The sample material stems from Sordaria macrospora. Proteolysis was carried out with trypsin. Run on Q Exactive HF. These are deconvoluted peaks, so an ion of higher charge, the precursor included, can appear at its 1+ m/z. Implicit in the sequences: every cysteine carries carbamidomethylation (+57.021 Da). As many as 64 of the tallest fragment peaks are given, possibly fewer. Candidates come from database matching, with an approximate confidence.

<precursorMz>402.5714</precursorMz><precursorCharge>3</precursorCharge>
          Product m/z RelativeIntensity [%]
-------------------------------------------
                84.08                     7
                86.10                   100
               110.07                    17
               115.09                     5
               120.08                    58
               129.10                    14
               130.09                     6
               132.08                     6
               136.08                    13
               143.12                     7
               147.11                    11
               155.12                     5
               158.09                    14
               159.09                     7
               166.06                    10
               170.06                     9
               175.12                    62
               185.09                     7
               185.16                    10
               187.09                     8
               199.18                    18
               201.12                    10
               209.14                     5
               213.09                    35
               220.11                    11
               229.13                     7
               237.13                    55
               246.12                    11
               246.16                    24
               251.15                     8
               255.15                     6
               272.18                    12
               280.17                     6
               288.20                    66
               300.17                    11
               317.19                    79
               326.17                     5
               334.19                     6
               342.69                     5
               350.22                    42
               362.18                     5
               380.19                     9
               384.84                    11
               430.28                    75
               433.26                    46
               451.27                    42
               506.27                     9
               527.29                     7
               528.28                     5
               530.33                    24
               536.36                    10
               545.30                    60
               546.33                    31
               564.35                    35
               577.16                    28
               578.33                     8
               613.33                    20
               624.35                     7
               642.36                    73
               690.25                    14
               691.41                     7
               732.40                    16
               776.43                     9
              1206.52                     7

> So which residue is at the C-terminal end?
The residue is arginine (R).

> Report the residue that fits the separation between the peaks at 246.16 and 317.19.
With a residue mass of 71.04, alanine (A) matches the gap of 71.03.

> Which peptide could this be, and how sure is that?
VHITLPDLAAR
ID confidence: very high

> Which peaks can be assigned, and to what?
86.10 imm L/I
317.19 y3
430.28 y4
642.36 y6
175.12 y1
545.30 y5
237.13 b2
433.26 b4-H2O
451.27 b4
350.22 b3
213.09 int PD
564.35 b5
246.16 y2
110.07 imm H
158.09 y1-NH3
300.17 y3-NH3
536.36 a5
776.43 b7
251.15 int HI
185.09 int PD-CO
229.13 y2-NH3
624.35 y6-H2O
527.29 y5-H2O
209.14 a2
326.17 int LPD

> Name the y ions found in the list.
y1, y2, y3, y4, y5 and y6.

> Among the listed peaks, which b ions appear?
b2, b3, b4, b5 and b7.

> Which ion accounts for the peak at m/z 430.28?
Peak m/z 430.28 -> y4: the last 4 residues (LAAR), charge 1+.